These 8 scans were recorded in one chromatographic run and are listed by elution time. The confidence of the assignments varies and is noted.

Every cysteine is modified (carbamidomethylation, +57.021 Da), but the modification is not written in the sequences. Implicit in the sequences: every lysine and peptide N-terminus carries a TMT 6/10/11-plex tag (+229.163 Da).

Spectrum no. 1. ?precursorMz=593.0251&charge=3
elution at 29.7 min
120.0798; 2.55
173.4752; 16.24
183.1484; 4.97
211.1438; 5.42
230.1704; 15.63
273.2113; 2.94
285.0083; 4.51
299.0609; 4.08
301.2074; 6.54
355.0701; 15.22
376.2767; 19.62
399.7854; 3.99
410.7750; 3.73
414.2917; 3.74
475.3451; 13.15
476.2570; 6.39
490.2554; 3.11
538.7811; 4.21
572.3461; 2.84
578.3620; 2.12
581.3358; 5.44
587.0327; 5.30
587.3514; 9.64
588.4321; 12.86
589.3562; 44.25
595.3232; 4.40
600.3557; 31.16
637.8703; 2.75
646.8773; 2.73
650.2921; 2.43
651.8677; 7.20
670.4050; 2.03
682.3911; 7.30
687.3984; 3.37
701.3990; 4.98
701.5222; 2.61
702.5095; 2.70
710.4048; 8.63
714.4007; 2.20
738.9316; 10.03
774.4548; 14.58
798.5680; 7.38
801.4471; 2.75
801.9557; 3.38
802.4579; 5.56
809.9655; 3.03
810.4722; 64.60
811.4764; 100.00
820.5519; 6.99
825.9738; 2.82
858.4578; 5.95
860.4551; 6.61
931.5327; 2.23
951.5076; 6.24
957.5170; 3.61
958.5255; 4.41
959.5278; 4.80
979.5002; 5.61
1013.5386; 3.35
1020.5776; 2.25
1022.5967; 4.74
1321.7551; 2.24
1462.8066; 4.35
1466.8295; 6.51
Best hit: none found

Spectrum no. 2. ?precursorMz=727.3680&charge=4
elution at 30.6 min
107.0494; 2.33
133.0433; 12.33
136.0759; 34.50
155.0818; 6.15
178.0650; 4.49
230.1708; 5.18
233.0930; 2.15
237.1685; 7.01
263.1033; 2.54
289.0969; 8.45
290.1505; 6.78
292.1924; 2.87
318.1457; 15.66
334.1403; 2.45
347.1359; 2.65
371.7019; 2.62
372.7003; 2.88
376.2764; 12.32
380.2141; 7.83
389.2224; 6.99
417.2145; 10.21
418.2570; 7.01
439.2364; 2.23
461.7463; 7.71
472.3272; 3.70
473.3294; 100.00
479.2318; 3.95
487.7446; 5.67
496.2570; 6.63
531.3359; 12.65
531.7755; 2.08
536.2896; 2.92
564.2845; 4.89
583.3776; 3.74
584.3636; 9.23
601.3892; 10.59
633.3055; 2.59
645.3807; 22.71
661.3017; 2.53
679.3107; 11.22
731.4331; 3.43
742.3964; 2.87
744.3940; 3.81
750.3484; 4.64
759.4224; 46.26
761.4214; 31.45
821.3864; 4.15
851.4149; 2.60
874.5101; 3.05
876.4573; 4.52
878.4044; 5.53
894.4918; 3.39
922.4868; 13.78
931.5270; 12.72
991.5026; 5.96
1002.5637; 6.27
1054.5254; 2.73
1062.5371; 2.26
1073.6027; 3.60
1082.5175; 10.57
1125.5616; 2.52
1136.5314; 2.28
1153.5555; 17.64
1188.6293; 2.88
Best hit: TSLNNYCAPGYVFDAAGICQPK via the M+2 peak (prob. 99%)
Explained intensity: 81% | Cleavages seen: 15 of 21
Peak labels: 473.3294 y2; 759.4224 b5; 136.0759 imm(Y); 761.4214 y4; 645.3807 b4; 1153.5555 b8; 318.1457 int(PGY); 922.4868 b6; 931.5270 y6; 531.3359 b3; 133.0433 imm(C(cam)); 376.2764 y1; 679.3107 int(PGYVFD); 601.3892 y3; 1082.5175 b7; 417.2145 int(PGYV); 584.3636 y3-NH3; 289.0969 int(CQ); 237.1685 y2++; 1002.5637 y7; 155.0818 int(PG); 230.1708 cleaved tag; 564.2845 int(PGYVF); 876.4573 y14++; 744.3940 y4-NH3; 583.3776 y3-H2O; 1073.6027 y8; 731.4331 a5; 894.4918 a6; 874.5101 y5; 372.7003 y4-NH3++; 1188.6293 y9; 742.3964 b5-NH3; 1054.5254 a7; 263.1033 int(FD); 1125.5616 a8; 334.1403 int(FDA); 1136.5314 b8-NH3

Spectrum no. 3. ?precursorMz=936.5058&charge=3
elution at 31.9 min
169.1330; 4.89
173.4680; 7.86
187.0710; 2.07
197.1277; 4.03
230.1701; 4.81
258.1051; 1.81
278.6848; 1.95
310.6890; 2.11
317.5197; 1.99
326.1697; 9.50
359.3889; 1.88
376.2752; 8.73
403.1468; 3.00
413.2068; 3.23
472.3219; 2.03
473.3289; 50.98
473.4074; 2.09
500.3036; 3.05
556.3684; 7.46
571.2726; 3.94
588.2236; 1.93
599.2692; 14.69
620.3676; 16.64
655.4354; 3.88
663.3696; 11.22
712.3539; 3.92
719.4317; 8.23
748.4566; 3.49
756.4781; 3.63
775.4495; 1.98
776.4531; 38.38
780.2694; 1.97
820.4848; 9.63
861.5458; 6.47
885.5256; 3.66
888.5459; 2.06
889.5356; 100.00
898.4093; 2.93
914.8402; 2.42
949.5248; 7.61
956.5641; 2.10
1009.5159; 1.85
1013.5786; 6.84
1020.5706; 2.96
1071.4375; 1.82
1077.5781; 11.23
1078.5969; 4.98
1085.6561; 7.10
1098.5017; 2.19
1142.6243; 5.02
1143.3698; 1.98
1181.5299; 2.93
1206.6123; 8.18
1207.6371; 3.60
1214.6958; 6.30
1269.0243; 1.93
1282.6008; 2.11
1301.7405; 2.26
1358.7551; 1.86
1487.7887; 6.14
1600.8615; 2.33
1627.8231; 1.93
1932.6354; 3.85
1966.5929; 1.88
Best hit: VGNYLIPVESGEIEGAETVM(ox)PK via the M+1 peak (prob. 99%)
Explained intensity: 86% | Cleavages seen: 18 of 21
Peak labels: 889.5356 b6; 473.3289 y2; 776.4531 b5; 620.3676 y3; 599.2692 int(PVESGE); 1077.5781 y8; 663.3696 b4; 820.4848 y5; 326.1697 int(PVE); 376.2752 y1; 719.4317 y4; 1206.6123 y9; 949.5248 y6; 556.3684 y3-CH4SO; 1085.6561 b8; 1013.5786 y8-CH4SO; 861.5458 a6; 1214.6958 b9; 1487.7887 b12; 1142.6243 y9-CH4SO; 169.1330 int(PV-CO); 230.1701 cleaved tag; 197.1277 int(PV); 655.4354 y4-CH4SO; 885.5256 y6-CH4SO; 756.4781 y5-CH4SO; 748.4566 a5; 413.2068 int(PVES); 500.3036 b3; 403.1468 int(ESGE); 1020.5706 y7; 914.8402 p-CH4SO+++; 1600.8615 b13; 1301.7405 b10; 310.6890 y3++; 956.5641 y7-CH4SO; 187.0710 int(GE); 278.6848 y3-CH4SO++; 1358.7551 b11

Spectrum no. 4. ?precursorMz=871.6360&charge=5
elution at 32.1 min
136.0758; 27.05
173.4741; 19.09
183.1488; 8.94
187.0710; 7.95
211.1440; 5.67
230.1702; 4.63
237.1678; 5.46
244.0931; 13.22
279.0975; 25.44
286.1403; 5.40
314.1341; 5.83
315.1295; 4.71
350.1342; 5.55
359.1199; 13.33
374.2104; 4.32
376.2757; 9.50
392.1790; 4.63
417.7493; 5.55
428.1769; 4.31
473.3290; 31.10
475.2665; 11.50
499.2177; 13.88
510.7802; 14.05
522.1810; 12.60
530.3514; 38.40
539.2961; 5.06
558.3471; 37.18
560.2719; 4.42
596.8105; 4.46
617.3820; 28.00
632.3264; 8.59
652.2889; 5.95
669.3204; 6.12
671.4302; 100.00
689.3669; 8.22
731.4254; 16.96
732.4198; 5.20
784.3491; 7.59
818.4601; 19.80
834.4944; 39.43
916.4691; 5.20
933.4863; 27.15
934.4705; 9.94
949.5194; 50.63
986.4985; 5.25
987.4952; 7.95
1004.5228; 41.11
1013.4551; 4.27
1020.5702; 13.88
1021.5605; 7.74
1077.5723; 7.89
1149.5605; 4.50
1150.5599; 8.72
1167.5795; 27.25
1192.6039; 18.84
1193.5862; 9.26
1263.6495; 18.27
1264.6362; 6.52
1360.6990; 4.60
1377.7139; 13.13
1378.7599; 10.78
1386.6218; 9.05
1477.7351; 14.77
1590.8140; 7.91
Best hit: LSGAIYDAGDAVDIPDTNAGLN(deam)GATATSNPLYADSNSGPK via the M+1 peak (prob. 60%) / LSGAIYDAGDAVDIPDTNAGLNGATATSN(deam)PLYADSNSGPK via the M+1 peak (prob. 15%) / LSGAIYDAGDAVDIPDTN(deam)AGLNGATATSNPLYADSNSGPK via the M+1 peak (prob. 10%)
Peak labels (first sequence): 671.4302 b5; 949.5194 b7; 1004.5228 y8; 834.4944 b6; 530.3514 y3; 558.3471 b4; 473.3290 y2; 617.3820 y4; 1167.5795 y9; 933.4863 y7; 136.0758 imm(Y); 279.0975 int(YD); 818.4601 y6; 1192.6039 b10; 1263.6495 b11; 731.4254 y5; 1477.7351 b13; 499.2177 int(PDTNA); 359.1199 int(DAGD); 244.0931 int(DAG); 1377.7139 y11; 376.2757 y1; 183.1488 int(IP-CO); 1150.5599 y9-NH3; 632.3264 y10-NH3++; 689.3669 y11++; 187.0710 int(DA); 987.4952 y8-NH3; 1590.8140 b14; 1077.5723 b9; 314.1341 int(PDT); 211.1440 int(IP); 350.1342 int(YDA); 237.1678 y2++; 286.1403 int(DAV); 916.4691 y7-NH3; 315.1295 int(AGDA); 230.1702 cleaved tag; 392.1790 int(IYD); 1360.6990 y11-NH3; 560.2719 int(PLYAD); 374.2104 int(PLY); 428.1769 int(PDTN)

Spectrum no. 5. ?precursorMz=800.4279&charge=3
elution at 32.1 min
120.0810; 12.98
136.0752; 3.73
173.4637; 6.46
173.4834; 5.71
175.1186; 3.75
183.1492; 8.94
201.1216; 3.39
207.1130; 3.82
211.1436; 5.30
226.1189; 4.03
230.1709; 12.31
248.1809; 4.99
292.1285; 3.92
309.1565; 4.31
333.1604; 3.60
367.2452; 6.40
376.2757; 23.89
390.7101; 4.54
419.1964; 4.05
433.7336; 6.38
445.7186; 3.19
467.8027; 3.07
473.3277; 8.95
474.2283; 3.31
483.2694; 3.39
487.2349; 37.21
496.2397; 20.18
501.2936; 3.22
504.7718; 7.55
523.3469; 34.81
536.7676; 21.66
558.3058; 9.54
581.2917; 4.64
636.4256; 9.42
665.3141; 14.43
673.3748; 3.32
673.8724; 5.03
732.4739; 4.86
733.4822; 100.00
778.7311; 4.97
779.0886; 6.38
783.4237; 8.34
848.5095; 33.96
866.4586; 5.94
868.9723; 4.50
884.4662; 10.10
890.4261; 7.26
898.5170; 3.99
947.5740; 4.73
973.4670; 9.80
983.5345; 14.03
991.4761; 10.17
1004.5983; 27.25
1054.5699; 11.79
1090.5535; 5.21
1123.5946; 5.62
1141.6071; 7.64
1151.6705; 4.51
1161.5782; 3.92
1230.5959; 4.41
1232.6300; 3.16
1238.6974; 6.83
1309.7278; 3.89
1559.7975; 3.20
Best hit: unidentified

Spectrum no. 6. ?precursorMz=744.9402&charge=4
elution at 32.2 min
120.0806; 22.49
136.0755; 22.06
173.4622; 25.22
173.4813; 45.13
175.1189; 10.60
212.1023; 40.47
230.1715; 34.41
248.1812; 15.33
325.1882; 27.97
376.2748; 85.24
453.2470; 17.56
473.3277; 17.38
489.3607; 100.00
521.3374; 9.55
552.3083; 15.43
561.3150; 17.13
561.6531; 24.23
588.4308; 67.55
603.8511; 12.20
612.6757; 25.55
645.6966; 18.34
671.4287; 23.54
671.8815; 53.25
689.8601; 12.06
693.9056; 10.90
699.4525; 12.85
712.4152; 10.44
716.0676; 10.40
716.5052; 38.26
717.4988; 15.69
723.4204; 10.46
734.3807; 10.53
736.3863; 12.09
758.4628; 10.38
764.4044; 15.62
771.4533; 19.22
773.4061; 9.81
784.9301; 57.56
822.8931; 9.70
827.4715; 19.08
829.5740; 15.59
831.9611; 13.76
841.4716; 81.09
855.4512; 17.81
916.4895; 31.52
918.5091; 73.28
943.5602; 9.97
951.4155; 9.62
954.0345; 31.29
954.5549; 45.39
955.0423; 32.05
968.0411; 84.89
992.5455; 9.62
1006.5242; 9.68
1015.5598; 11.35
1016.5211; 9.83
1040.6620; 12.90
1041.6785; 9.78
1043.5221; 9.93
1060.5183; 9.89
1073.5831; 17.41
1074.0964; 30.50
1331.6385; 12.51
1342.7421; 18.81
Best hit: DFNLKEHPEIPGVPNLQVIK via the M+2 peak (prob. 90%)
Explained intensity: 56% | Cleavages seen: 9 of 19
Peak labels: 489.3607 y2; 376.2748 y1; 968.0411 b13++; 841.4716 b10++; 918.5091 b12++; 588.4308 y3; 784.9301 b9++; 671.8815 b7++; 212.1023 int(PN); 230.1715 cleaved tag; 325.1882 int(PNL); 612.6757 b12+++; 561.6531 b10+++ isotope; 120.0806 imm(F); 1342.7421 b7; 645.6966 b13+++; 453.2470 int(PNLQ); 1073.5831 b15++; 561.3150 b10+++; 829.5740 y5; 1040.6620 y7; 716.0676 b15+++

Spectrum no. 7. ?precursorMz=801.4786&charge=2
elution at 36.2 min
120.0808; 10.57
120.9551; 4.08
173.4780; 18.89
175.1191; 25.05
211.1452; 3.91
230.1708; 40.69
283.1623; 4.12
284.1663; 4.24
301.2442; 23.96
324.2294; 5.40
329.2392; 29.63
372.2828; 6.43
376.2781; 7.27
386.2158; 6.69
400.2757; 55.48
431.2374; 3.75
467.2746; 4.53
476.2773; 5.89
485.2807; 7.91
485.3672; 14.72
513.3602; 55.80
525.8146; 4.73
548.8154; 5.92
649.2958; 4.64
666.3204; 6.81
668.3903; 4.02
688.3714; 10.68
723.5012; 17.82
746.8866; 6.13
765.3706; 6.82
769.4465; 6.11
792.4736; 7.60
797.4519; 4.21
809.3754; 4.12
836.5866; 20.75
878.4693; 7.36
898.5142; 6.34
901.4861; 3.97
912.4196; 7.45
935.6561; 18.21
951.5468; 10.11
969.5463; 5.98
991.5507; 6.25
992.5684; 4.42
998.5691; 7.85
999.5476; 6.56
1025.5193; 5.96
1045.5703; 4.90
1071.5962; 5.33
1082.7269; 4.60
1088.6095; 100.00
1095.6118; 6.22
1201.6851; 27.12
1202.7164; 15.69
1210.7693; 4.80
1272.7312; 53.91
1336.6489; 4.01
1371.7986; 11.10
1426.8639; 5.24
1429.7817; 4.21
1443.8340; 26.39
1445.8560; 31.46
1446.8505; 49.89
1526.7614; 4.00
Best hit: VALPLLVFQSER via the M+1 peak (prob. 90%)
Explained intensity: 63% | Cleavages seen: 10 of 11
Peak labels: 1088.6095 y9; 513.3602 b3; 400.2757 b2; 1272.7312 y11; 230.1708 cleaved tag; 329.2392 b1; 1201.6851 y10; 175.1191 y1; 301.2442 a1; 836.5866 b6; 935.6561 b7; 723.5012 b5; 485.3672 a3; 120.0808 imm(F); 792.4736 p-NH3++; 878.4693 y7; 666.3204 y5; 372.2828 a2; 991.5507 y8; 324.2294 int(LPL); 1071.5962 y9-NH3; 1426.8639 b11; 1210.7693 b9; 649.2958 y5-NH3; 1082.7269 b8; 211.1452 int(LP)

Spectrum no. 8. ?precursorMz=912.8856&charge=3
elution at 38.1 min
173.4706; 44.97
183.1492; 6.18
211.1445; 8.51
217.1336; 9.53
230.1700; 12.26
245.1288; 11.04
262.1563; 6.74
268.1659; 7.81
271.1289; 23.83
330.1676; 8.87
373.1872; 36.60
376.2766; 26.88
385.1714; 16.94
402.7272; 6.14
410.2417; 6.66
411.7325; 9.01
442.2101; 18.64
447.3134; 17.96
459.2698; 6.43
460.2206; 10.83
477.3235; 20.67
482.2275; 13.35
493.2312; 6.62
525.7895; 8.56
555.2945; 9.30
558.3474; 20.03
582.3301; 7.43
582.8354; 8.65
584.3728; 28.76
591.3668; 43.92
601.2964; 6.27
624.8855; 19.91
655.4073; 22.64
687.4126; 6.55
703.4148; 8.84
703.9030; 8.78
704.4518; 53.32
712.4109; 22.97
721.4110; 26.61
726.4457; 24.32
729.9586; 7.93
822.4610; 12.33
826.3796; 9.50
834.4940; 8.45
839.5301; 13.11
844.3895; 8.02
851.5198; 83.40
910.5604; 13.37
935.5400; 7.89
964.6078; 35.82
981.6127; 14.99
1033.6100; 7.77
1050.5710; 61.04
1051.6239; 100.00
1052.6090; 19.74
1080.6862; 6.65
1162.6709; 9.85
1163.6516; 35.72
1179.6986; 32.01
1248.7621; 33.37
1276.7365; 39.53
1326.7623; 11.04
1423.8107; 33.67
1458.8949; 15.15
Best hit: SGAIYTLDLLPLPAVAALAAHAK via the M+2 peak (prob. 99%)
Explained intensity: 38% | Cleavages seen: 17 of 22
Peak labels: 1050.5710 b8; 1276.7365 b10; 1163.6516 b9; 1248.7621 y11; 584.3728 y3; 376.2766 y1; 721.4110 b5; 726.4457 y5; 655.4073 y4; 558.3474 b4; 624.8855 y11++; 447.3134 y2; 1458.8949 y13; 981.6127 y8; 910.5604 y7; 839.5301 y6; 822.4610 b6; 230.1700 cleaved tag; 330.1676 int(TLD); 729.9586 y13++; 935.5400 b7; 268.1659 int(PAV); 410.2417 int(PAVAA); 1080.6862 y9; 493.2312 int(YTLD)

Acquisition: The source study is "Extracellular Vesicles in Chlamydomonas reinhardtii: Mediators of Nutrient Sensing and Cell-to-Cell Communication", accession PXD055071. Sample source (organism): Chlamydomonas reinhardtii. Conditions of this sample: material: extracellular vesicles from culture medium. Enzyme: trypsin. Instrument: Orbitrap Fusion (fragmentation by HCD).